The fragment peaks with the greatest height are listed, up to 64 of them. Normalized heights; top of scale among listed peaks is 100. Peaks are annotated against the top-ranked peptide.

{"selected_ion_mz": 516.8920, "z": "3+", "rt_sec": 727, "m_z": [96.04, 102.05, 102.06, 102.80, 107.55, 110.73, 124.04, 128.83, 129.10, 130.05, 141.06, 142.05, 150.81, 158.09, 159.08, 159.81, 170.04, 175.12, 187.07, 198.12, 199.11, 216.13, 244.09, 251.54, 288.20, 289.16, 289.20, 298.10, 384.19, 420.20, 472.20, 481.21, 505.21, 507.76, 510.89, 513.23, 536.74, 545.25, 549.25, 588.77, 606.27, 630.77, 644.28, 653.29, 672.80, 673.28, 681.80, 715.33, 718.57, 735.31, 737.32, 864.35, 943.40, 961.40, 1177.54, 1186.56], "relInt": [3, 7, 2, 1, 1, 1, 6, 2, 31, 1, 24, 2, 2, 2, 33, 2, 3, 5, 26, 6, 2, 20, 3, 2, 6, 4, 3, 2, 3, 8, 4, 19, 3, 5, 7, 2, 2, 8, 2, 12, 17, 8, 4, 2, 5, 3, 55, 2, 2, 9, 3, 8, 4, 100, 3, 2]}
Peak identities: 102.05 [E immonium]; 158.09 [y1-NH3+]; 159.08 [a2+]; 175.12 [y1+]; 187.07 [b2+]; 198.12 [internal-SK-H2O]; 216.13 [internal-SK]; 244.09 [b3+]; 289.16 [y2+]; 420.20 [y3+]; 472.20 [b9++]; 481.21 [y8++]; 510.89 [p-H2O+++]; 536.74 [y9-NH3++]; 545.25 [y9++]; 549.25 [y4+]; 588.77 [y10++]; 606.27 [y5+]; 644.28 [y11-H2O++]; 653.29 [y11++]; 672.80 [y12-H2O++]; 673.28 [y12-NH3++]; 681.80 [y12++]; 735.31 [y6+]; 737.32 [y13-H2O++]; 864.35 [y7+]; 943.40 [b9+]; 961.40 [y8+]
Interpretation: GEGESKPEEGEMNR (secure, 99%)
Modifications: none; Elemental formula: C60H97N19O27S; Mass error: +1.3 ppm; Intensity explained: 75%; Cleavages seen: 12 of 13; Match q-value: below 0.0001; Protein: Uncharacterized protein (TGME49_217680, S8EUV4); Position in protein: 1207-1220; Organism: Toxoplasma gondii; Precursor neutral mass: 1547.654 Da; Residues whose order the peaks leave open: G1-E2

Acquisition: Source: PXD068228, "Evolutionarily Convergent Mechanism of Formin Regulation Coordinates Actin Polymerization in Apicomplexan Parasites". The sample material stems from Toxoplasma gondii ME49. Experimental condition: strain: ME49; extract: in-gel tryptic digest. Peptides were generated by digestion with trypsin. The measurements were made on Orbitrap Eclipse.